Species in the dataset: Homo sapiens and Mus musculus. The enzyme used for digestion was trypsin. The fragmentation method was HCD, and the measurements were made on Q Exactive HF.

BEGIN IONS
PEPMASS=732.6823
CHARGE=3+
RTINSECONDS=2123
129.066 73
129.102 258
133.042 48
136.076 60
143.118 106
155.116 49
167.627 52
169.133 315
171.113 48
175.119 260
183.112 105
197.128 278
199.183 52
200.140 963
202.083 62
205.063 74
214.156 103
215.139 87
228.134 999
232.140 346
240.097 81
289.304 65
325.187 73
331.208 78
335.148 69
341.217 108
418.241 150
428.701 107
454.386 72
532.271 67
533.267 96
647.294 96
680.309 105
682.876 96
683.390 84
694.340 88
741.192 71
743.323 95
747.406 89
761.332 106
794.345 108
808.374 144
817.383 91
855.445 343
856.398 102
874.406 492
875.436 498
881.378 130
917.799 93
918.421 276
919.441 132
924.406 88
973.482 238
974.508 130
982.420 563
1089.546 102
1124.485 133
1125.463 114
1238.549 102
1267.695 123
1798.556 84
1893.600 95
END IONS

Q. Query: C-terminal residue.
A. R, that is, arginine.

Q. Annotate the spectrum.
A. 175.119 = y1, 232.140 = y2, 331.208 = y3, 418.241 = y4, 533.267 = y5, 680.309 = y6, 794.345 = y7, 881.378 = y8, 982.420 = y9, 200.140 = b2, 761.332 = b7, 874.406 = b8, 973.482 = b9, 817.383 = y8-CH4SO, 918.421 = y9-CH4SO, 183.112 = b2-NH3, 856.398 = b8-H2O, 428.701 = b8-H2O^2+, 197.128 = internal-TL-H2O, 202.083 = internal-SN, 215.139 = internal-TL, 341.217 = internal-LVQ, 133.042 = imm. C(cam)

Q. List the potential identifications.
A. {"KAC[+57.0215]NDATLVQITSNM[+15.9949]DSVGR": "99%"}
Probable second peptide in the scan: VAGM[+15.9949]DVELTVEER, charge 2, m/z 732.36; its peaks: 171.113 = b2, 228.134 = b3, 532.271 = y4, 974.508 = y8, 1089.546 = y9